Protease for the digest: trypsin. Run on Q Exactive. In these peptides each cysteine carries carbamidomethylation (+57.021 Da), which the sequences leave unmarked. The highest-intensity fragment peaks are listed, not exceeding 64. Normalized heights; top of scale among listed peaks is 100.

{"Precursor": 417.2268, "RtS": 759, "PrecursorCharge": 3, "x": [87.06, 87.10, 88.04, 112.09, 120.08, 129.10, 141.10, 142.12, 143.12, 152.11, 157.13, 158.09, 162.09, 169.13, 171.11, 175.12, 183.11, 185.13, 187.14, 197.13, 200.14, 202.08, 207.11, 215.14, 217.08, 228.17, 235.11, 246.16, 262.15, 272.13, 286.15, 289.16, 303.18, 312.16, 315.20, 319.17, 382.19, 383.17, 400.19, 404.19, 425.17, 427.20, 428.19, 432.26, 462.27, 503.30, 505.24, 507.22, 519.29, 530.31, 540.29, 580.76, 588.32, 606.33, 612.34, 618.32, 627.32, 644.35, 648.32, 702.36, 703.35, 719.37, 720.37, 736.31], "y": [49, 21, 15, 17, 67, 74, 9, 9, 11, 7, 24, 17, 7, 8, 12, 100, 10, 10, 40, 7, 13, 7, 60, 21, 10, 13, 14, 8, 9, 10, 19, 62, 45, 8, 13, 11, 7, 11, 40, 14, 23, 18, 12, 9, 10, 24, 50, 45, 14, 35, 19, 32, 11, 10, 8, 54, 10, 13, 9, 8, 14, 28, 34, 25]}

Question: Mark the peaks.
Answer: 175.12 -> y1 +R, 303.18 -> y2 +Q, 530.31 -> y4 +IN, 644.35 -> y5 +N, 228.17 -> b2 +KV, 315.20 -> b3 +S, 462.27 -> b4 +F, 519.29 -> b5 +G, 606.33 -> b6 +S, 720.37 -> b7 +N, 158.09 -> y1-NH3, 286.15 -> y2-NH3, 400.19 -> y3-NH3, 627.32 -> y5-NH3, 588.32 -> b6-H2O, 702.36 -> b7-H2O, 703.35 -> b7-NH3, 87.06 -> imm. N, 112.09 -> imm. R-NH3, 120.08 -> imm. F

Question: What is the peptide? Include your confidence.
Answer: KVSFGSNINQR
P(correct): 99%

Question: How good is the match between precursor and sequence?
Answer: The calculated m/z comes out at 417.2264, for an error of +0.9 ppm.

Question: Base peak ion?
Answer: Peak at m/z 175.12, assigned y1: the last residue (R), charge 1+.

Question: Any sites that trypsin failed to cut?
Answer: The count is 1, after K1.